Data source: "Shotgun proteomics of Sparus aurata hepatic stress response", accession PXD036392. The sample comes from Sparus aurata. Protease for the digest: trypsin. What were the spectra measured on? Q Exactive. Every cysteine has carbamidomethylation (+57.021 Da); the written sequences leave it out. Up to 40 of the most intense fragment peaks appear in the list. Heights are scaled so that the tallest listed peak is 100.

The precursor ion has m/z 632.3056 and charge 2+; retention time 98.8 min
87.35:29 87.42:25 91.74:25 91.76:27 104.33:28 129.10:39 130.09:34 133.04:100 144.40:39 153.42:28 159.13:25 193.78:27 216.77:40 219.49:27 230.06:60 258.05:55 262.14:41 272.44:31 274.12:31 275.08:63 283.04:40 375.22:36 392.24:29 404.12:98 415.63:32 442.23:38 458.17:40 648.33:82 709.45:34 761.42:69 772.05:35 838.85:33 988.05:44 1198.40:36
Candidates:
1. CNEVISWLDK: 99%
PTMs: only the fixed ones | Elemental formula: C55H86N14O18S | Theoretical neutral mass: 1262.5965 Da | Matched intensity: 46% | Cleavages seen: 6 of 9 | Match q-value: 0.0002 | Source protein: Heat shock protein 8 (HSPA8, A0A671U983) | Organism: Sparus aurata | Neutral mass: 1262.597 Da
Marked peaks: 262.14 [y2]; 375.22 [y3]; 648.33 [y5]; 761.42 [y6]; 275.08 [b2]; 404.12 [b3]; 129.10 [y1-18]; 130.09 [y1-17]; 258.05 [b2-17]; 133.04 [a1]; 274.12 [int. SW]